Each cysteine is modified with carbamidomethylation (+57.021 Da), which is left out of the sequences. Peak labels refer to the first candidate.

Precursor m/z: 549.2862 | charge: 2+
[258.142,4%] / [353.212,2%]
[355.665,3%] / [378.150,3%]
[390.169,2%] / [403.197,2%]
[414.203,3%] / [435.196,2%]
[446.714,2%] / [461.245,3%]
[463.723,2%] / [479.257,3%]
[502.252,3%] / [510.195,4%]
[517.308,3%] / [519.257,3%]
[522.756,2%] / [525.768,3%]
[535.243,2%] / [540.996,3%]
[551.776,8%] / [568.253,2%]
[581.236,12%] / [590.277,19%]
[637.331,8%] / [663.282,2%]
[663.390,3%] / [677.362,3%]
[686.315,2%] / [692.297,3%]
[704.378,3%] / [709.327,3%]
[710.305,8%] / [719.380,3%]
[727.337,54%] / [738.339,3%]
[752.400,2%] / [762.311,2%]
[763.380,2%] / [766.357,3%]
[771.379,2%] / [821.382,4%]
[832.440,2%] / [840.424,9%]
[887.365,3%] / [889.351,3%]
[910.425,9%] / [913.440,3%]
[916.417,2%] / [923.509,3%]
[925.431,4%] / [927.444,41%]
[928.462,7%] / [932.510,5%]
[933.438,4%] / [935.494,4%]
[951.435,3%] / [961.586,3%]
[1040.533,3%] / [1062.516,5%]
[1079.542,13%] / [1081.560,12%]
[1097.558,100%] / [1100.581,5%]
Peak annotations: 590.277 [y(5)+]; 727.337 [y(6)+ +H]; 840.424 [y(7)+ +I]; 927.444 [y(8)+ +S]; 1040.533 [y(9)+ +I]; 258.142 [b(3)+ +GIS]; 637.331 [b(6)+ +IHE]; 951.435 [b(9)+ +ENA]; 709.327 [y(6)-H2O+]; 710.305 [y(6)-NH3+]; 355.665 [y(6)-NH3++]; 910.425 [y(8)-NH3+]; 353.212 [b(4)-H2O+]; 933.438 [b(9)-H2O+]; 1097.558 [precursor+]; 510.195 [internal-HEEN]
Top hit: GISIHEENAK
How sure: almost certain
Modified residues: none; Molecular formula: C46H76N14O17; Monoisotopic mass: 1096.5513 Da; Intensity explained: 61%; Bond coverage: 7 of 9; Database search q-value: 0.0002

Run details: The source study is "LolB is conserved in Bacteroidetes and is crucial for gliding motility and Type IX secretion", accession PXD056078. The sample material stems from Flavobacterium johnsoniae. The digesting enzyme was trypsin. Instrument of acquisition: timsTOF Pro.